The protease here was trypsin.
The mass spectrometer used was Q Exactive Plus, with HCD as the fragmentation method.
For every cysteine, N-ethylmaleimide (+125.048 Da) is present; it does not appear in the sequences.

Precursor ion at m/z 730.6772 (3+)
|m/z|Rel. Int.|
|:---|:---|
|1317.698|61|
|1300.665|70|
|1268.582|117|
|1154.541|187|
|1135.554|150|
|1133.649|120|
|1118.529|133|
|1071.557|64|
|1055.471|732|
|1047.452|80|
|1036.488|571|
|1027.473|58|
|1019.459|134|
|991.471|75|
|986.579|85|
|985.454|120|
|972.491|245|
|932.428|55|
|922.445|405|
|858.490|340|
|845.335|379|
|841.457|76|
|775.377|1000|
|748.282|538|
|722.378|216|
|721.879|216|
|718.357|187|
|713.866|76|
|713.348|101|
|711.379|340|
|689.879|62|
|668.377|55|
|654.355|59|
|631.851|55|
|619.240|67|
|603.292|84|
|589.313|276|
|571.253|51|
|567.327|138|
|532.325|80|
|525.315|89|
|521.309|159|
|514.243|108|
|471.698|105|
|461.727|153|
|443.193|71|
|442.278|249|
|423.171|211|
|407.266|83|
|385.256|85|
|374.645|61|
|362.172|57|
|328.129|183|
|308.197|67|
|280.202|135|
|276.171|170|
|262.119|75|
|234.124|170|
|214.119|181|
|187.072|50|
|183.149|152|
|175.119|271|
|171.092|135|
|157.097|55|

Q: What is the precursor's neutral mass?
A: That works out to 2189.010 Da: (m/z − 1.00728) × 3.

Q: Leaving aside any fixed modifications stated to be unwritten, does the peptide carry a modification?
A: Yes, it has oxidation on M6 and oxidation on M16.

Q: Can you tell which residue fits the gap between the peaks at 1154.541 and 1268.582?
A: The residue mass of asparagine (N) is 114.043, which matches the gap of 114.041.

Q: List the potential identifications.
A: VGEGEM[Oxidation]EPPIVNFGEM[Oxidation]GPIR
Probability: 99%

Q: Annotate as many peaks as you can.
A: [(157.097, "b2"), (175.119, "y1"), (187.072, "internal GE"), (214.119, "internal VN"), (234.124, "internal NF-28"), (262.119, "internal NF"), (308.197, "internal PPI"), (385.256, "y3"), (407.266, "internal PPIV"), (442.278, "y4"), (461.727, "y8^2+"), (521.309, "internal PPIVN"), (525.315, "y5-64"), (589.313, "y5"), (619.240, "b6"), (654.355, "y6-64"), (668.377, "internal PPIVNF"), (689.879, "y13-64^2+"), (711.379, "y7-64"), (718.357, "y6"), (721.879, "y13^2+"), (722.378, "y13^2+ M+1"), (748.282, "b7"), (775.377, "y7"), (845.335, "b8"), (922.445, "y8"), (972.491, "y9-64"), (991.471, "b10-64"), (1019.459, "y9-17"), (1027.473, "a10"), (1036.488, "y9"), (1055.471, "b10"), (1071.557, "y10-64"), (1118.529, "y10-17"), (1135.554, "y10"), (1154.541, "b11"), (1268.582, "b12")]

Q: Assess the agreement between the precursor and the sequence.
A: The deviation from the calculated m/z of 730.6784 is -1.6 ppm.

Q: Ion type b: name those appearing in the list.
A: b2, b6, b7, b8, b10, b11 and b12.

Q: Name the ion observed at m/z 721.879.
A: m/z 721.879 corresponds to y13^2+, i.e. the last 13 residues (PPIVNFGEMGPIR), charge 2+.

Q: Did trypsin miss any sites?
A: None were missed.